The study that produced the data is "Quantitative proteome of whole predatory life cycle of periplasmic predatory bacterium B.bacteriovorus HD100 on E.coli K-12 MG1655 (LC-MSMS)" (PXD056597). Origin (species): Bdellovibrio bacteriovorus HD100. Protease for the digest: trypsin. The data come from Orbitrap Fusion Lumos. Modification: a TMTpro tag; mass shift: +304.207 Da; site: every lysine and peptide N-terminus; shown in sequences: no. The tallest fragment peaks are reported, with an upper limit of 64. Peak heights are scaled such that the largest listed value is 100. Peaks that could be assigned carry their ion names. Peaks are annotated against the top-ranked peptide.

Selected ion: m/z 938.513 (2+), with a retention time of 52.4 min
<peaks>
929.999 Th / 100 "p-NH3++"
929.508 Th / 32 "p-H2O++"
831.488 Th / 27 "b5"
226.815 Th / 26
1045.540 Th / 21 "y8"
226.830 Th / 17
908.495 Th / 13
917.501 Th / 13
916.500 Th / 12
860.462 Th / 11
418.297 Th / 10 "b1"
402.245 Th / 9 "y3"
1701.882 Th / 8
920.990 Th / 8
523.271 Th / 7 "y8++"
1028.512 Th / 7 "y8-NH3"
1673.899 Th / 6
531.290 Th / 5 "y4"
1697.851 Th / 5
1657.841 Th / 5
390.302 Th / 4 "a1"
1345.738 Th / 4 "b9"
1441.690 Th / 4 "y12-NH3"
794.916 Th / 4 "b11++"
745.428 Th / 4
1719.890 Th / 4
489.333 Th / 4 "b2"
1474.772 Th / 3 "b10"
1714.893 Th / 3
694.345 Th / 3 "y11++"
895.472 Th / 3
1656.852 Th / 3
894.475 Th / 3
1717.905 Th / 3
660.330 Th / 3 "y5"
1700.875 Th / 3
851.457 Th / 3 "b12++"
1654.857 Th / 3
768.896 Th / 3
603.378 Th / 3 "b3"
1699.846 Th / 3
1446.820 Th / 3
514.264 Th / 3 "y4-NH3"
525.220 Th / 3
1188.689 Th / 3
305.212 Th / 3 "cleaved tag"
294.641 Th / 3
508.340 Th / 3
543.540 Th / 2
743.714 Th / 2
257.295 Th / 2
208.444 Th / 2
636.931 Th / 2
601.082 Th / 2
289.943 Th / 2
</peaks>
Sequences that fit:
  LANLDQTREENLR (firm)
Modifications: only the fixed ones; Elemental formula: C72[13C]7H135N23[15N]2O27; Monoisotopic mass: 1875.0135 Da; Backbone bonds with an ion: 9 of 12; From protein: ATP synthase subunit b (atpF, Q6MGM3); Protein positions: 93-105; Taxon: Bdellovibrio bacteriovorus; Residues whose order the peaks leave open: L4-D5, Q6-R8